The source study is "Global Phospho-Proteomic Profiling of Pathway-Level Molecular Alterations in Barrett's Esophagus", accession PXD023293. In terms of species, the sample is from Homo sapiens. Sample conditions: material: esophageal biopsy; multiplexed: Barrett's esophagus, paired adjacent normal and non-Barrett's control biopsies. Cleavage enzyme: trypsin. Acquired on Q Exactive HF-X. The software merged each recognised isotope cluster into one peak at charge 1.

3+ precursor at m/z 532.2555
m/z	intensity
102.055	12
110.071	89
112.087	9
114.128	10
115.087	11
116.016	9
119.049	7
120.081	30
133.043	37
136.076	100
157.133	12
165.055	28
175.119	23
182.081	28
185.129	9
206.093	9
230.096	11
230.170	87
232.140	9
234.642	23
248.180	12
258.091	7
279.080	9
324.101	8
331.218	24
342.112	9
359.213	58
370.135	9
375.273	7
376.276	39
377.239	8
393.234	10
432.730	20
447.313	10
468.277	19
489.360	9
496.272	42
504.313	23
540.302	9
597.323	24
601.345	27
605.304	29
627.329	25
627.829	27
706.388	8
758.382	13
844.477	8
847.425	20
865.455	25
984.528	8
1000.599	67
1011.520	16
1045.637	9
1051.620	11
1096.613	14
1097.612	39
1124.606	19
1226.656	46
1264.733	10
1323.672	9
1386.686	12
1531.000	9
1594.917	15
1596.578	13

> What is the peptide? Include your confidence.
[+229.1629]-EHPDRFIEC[+57.0215]Y
Posterior probability: 99%
Alternatives: none found

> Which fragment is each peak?
ion	m/z
immonium E	102.055
immonium H	110.071
immonium R-17	112.087
immonium F	120.081
immonium C(cam)	133.043
immonium Y	136.076
y1	182.081
whole tag	230.170
y2-18	324.101
a1	331.218
y2	342.112
b1	359.213
b5^2+	432.730
a2	468.277
b2	496.272
b8^2+	627.329
b8^2+ 13C	627.829
int(PDRFIE)	758.382
b5-17	847.425
b6	1011.520
a7	1096.613
b7	1124.606

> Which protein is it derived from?
Transketolase (TKT, P29401), residues 354 to 363.

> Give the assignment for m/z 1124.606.
The ion at m/z 1124.606 is b7, corresponding to the first 7 residues (EHPDRFI), charge 1+.

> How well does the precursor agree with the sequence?
Using the theoretical m/z of 532.2556, one obtains an error of -0.1 ppm.